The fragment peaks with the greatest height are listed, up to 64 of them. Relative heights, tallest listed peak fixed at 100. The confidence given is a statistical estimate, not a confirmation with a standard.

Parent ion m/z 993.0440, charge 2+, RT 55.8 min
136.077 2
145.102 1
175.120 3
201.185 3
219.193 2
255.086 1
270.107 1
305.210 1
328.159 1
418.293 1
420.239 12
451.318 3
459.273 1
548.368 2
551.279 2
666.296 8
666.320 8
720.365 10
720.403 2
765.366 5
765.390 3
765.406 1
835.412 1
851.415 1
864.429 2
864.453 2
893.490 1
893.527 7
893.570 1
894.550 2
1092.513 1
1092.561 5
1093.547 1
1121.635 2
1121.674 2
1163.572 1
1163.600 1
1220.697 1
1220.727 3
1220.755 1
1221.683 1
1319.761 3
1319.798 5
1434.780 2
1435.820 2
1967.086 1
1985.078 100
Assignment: (+304.21)-DMDVVEVPTFLFIR
Confidence in the match: confident
PTMs: an iTRAQ 8-plex tag on the N-terminus | Calculated mass: 1984.0646 Da | Precursor mass error: +4.4 ppm | Share of listed intensity explained: 69% | Bonds covered: 7 of 13 | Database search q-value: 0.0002 | Residues whose order the peaks leave open: E6-V7, P8-I13
Annotation:
136.077 2 unknown
145.102 1 unknown
175.120 3 y(1)
201.185 3 unknown
219.193 2 unknown
255.086 1 unknown
270.107 1 unknown
305.210 1 intact tag
328.159 1 unknown
418.293 1 unknown
420.239 12 b(1)
451.318 3 unknown
459.273 1 unknown
548.368 2 unknown
551.279 2 b(2)
666.296 8 b(3)
666.320 8 unknown
720.365 10 unknown
720.403 2 unknown
765.366 5 b(4)
765.390 3 unknown
765.406 1 unknown
835.412 1 unknown
851.415 1 unknown
864.429 2 unknown
864.453 2 b(5)
893.490 1 unknown
893.527 7 y(7)
893.570 1 unknown
894.550 2 unknown
1092.513 1 unknown
1092.561 5 b(7)
1093.547 1 unknown
1121.635 2 y(9)
1121.674 2 unknown
1163.572 1 unknown
1163.600 1 unknown
1220.697 1 y(10)
1220.727 3 unknown
1220.755 1 unknown
1221.683 1 unknown
1319.761 3 y(11)
1319.798 5 unknown
1434.780 2 y(12)
1435.820 2 unknown
1967.086 1 unknown
1985.078 100 precursor

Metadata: Material from Arachis hypogaea was analysed. Sample conditions: run type: fraction series; material: shell; extract: high-pH reversed-phase peptide fraction; itraq channels: mixed treatment conditions. The digest was prepared with trypsin. For these measurements the instrument was TripleTOF 5600.